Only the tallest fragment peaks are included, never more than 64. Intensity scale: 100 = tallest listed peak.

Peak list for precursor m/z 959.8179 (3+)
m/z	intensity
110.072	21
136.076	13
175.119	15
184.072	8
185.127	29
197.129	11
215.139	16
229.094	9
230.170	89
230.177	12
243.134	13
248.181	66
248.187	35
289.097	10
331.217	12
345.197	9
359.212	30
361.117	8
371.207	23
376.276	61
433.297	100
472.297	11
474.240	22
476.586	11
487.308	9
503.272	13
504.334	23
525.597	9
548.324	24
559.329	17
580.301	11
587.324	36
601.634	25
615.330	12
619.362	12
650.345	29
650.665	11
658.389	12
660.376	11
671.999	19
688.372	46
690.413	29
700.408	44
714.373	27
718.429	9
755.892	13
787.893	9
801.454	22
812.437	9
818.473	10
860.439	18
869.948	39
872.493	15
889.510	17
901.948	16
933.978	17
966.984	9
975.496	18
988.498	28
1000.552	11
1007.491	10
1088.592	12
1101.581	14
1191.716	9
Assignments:
y1: 376.276
y2: 504.334
y3: 690.413
y4: 818.473
y5: 889.510
b1: 345.197
b2: 474.240
b3: 587.324
b4: 700.408
b5: 860.439
b6: 988.498
b7: 1101.581
y2-NH3: 487.308
a3: 559.329
tag ion: 230.170
Best hit: (+229.16)-DELLC(+57.02)QLTQSNEEQAAQWQK(+229.16), probability 0.99
Monoisotopic mass: 2876.4380 Da; Bond coverage: 12 of 19; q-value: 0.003; Protein match: Sperm-associated antigen 5 (SPAG5, Q96R06); Position in protein: 754-773; Residues whose order the peaks leave open: T8-A15

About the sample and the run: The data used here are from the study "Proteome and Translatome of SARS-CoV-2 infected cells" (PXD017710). This sample is of Homo sapiens origin. Sample details: run type: fraction series; material: cells; fraction: 4. Proteins were cut into peptides with trypsin. The peptide ions were fragmented by HCD; the mass spectrometer was Q Exactive HF.